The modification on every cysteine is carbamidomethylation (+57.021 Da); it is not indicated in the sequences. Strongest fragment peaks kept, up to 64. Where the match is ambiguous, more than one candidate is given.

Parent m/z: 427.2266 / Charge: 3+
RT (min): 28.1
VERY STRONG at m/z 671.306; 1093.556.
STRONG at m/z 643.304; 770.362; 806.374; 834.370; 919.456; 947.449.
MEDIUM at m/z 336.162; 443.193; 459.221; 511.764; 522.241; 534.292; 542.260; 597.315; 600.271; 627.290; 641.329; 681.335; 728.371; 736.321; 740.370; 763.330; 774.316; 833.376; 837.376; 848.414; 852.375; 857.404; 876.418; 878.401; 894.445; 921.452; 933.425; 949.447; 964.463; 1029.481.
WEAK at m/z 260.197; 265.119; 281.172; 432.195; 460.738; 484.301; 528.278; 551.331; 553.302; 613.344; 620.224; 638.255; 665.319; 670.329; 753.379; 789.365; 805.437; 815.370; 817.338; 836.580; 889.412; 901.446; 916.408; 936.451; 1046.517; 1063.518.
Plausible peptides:
1) SVANRAEEYLK (confidence 98%)
Mods: none
Elemental formula: C55H90N16O19
Theoretical neutral mass: 1278.6568 Da
Error: +0.9 ppm
Order not shown by the fragments: S1-V2, N4-R5, L10-K11
Interpreted peaks: 260.197: y2 +LK, 681.335: y5 +EEY, 511.764: y8++ +NRA, 1093.556: y9 +A, 528.278: b5, 728.371: b7 +AE, 857.404: b8 +E, 534.292: y4-H2O

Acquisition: Digestion was done with trypsin. For these measurements the instrument was timsTOF Pro.